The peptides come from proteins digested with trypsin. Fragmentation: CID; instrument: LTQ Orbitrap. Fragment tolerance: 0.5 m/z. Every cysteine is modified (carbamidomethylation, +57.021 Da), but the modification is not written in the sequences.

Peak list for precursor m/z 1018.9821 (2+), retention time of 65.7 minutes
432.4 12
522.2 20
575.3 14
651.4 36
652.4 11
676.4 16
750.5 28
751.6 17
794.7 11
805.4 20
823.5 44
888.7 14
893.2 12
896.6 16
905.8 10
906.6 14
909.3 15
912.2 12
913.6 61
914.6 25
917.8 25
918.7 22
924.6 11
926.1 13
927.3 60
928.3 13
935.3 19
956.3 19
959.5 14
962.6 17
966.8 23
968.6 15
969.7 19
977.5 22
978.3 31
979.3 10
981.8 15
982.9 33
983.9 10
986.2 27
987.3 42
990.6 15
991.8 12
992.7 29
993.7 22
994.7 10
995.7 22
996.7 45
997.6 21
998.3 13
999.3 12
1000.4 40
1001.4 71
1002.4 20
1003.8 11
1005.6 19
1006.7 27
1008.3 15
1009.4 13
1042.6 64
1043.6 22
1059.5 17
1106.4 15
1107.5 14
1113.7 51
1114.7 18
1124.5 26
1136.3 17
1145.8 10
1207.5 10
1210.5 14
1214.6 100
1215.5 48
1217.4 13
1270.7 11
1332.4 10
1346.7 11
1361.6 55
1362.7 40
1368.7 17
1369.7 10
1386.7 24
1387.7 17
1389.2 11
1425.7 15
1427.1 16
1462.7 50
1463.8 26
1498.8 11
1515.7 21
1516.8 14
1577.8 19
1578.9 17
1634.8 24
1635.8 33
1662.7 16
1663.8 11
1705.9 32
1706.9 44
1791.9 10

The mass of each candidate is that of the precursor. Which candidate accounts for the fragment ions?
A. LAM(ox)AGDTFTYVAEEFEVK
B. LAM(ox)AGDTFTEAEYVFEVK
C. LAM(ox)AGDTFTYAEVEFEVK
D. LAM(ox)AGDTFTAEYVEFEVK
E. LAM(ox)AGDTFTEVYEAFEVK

The answer is D, LAM(ox)AGDTFTAEYVEFEVK.

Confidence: 99%
Identified fragments: {"y(5)": 651.4, "y(6)": 750.5, "y(7)": 913.6, "y(8)": 1042.6, "y(9)": 1113.7, "y(10)": 1214.6, "y(11)": 1361.6, "y(12)": 1462.7, "y(13)": 1577.8, "y(14)": 1634.8, "y(15)": 1705.9, "y(16)++": 927.3, "y(17)++": 962.6, "b(6)": 575.3, "b(7)": 676.4, "b(8)": 823.5, "b(9)": 924.6, "b(11)": 1124.5, "b(13)": 1386.7, "b(14)": 1515.7, "b(16)": 1791.9, "b(8)-H2O": 805.4, "b(10)-H2O": 977.5, "b(13)-H2O": 1368.7, "y(5) M+1": 652.4, "y(6) M+1": 751.6, "y(7) M+1": 914.6, "y(8) M+1": 1043.6, "y(9) M+1": 1114.7, "y(10) M+1": 1215.5, "y(11) M+1": 1362.7, "b(13)-H2O M+1": 1369.7, "b(13) M+1": 1387.7, "y(12) M+1": 1463.8, "b(14) M+1": 1516.8, "y(13) M+1": 1578.9}